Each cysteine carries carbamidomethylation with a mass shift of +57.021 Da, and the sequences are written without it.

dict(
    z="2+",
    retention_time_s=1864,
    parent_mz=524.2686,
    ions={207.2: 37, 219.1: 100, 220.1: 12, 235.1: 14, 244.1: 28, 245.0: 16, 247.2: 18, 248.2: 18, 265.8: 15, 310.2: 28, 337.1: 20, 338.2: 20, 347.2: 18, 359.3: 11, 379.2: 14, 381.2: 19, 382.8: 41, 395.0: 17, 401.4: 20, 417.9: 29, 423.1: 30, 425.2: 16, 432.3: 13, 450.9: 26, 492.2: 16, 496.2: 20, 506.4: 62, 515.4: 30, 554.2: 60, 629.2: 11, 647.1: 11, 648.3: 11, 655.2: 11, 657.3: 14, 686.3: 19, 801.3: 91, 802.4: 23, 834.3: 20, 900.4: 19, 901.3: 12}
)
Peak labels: [(379.2, "y3"), (492.2, "y4"), (629.2, "y5"), (686.3, "y6"), (801.3, "y7"), (401.4, "y7++"), (900.4, "y8"), (450.9, "y8++"), (247.2, "b2"), (219.1, "a2"), (515.4, "precursor-H2O++"), (802.4, "y7 isotope")]
Top candidate: FVDGHLMTK, high
PTMs: none; Formula: C47H74N12O13S; Intensity explained: 38%; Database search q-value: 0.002; Protein's organism: Bacillus subtilis

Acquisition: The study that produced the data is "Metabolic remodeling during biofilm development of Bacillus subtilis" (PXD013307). Organism(s): Bacillus subtilis subsp. subtilis NCIB 3610 = ATCC 6051 = DSM 10. Sample conditions: strain: NCIB 3610; material: pellicle biofilm cells; time: 28 h. The peptides come from proteins digested with trypsin. Fragment ions were generated by HCD. MS2 resolution: low (0.5 m/z tolerance).